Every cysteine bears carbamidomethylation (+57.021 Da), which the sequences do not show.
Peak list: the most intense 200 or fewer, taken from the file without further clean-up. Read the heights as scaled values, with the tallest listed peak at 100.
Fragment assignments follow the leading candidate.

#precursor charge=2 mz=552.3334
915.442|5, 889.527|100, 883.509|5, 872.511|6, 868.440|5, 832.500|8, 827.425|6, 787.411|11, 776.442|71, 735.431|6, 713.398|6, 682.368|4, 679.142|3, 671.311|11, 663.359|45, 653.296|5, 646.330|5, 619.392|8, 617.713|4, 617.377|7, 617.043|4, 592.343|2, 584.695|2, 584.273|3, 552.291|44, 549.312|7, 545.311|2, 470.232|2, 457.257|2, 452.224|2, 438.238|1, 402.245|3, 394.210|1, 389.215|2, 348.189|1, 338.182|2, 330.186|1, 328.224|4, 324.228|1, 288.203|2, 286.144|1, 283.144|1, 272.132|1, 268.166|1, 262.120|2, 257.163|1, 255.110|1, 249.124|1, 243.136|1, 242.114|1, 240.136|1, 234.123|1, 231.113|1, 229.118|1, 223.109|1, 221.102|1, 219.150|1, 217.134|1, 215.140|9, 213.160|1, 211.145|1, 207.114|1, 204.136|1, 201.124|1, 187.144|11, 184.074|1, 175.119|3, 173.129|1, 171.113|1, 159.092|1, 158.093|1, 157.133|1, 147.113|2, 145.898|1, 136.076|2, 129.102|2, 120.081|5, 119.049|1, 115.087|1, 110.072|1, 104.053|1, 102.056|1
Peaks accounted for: 175.119 (y1 +R), 402.245 (y3 +IN), 549.312 (y4 +F), 663.359 (y5 +N), 776.442 (y6 +L), 889.527 (y7 +L), 215.140 (b2 +TL), 328.224 (b3 +L), 158.093 (y1-NH3), 272.132 (y2-NH3), 646.330 (y5-NH3), 187.144 (a2), 234.123 (internal NF-CO), 262.120 (internal NF), 120.081 (imm F)
First choice: TLLLNFINR (almost certain, 99%)
Monoisotopic mass: 1102.6499 Da | Bonds covered: 6 of 8 | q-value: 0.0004 | Species: Toxoplasma gondii | Order not fixed by the main ion series: T1-L2, I7-N8

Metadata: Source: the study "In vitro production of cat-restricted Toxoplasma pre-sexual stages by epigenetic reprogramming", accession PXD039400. Species listed for the study: Homo sapiens and Toxoplasma gondii RH. Sample details: strain: RH AP2XII-1 mAID / AP2XI-2 mAID; material: infected human foreskin fibroblast cells; genotype: AP2XII-1 and AP2XI-2 conditional double knockdown (auxin-inducible degron); treatment: indole-3-acetic acid (AP2 depletion); time: 48 h; medium: DMEM with 10% fetal bovine serum. enzyme=trypsin. Data acquired on Q Exactive HF.